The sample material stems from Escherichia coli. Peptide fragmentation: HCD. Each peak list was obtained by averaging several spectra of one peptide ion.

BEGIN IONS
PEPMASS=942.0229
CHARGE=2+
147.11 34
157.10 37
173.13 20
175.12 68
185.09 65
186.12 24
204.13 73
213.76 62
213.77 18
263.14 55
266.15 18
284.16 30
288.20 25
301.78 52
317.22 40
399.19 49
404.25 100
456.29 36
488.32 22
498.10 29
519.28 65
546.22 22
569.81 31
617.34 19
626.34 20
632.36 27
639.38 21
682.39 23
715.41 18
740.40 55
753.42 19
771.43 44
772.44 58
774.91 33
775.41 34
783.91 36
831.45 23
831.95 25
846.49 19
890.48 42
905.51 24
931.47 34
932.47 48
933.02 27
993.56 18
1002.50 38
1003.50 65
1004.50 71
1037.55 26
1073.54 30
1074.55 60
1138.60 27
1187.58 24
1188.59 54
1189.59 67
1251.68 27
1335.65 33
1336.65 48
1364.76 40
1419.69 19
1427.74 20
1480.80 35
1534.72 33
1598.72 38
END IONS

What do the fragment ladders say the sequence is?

Precursor record: m/z 942.0229 | charge 2+ | neutral mass 1882.031 Da.

Beginning at water plus a proton (19.018), read the y ions from the C-terminus:
y1 147.11: +128.09 = K
y2 204.13: +57.02 = G
y3 317.22: +113.09 = L/I
y4 404.25: +87.03 = S
y5 519.28: +115.03 = D
y6 632.36: +113.08 = L/I
y8 846.49: +214.13 = a gap that fits L/I + T (order open)
y9 993.56: +147.07 = F
y 1427.74: +434.18 = a gap (residues unknown)
End of the y ladder to MH+: 455.30 = a gap (residues unknown)

Starting from a proton (1.007), the b series reads from the N-terminus:
b 456.29: +455.28 = a gap (residues unknown)
b 682.39: +226.10 = a gap that fits E + P (order open)
b 753.42: +71.03 = A
b 890.48: +137.06 = H
b 1037.55: +147.07 = F
b 1138.60: +101.05 = T
b 1251.68: +113.08 = L/I
b 1364.76: +113.08 = L/I

These steps get as far as <455.28><226.10>AHFTLLDSLGK, leaving the gaps open. Mass does not tell L from I, so L stands for either.

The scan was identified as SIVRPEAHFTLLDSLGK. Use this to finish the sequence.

SIVR accounts for the 455.28 gap (calc. 455.286).
PE accounts for the 226.10 gap (calc. 226.095).
The peptide's calculated mass is 1882.031 Da.

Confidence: secure, 99%
Peak annotations:
147.11	y1
173.13	a2
186.12	y2-18
204.13	y2
317.22	y3
404.25	y4
456.29	b4
519.28	y5
569.81	b10^2
617.34	b11-18^2
626.34	b11^2
632.36	y6
682.39	b6
740.40	b13^2
753.42	b7
774.91	b14-18^2
775.41	b14-17^2
783.91	b14^2
831.45	b15-18^2
831.95	b15-17^2
846.49	y8
890.48	b8
933.02	p-18^2
993.56	y9
1037.55	b9
1138.60	b10
1251.68	b11
1364.76	b12
1427.74	y13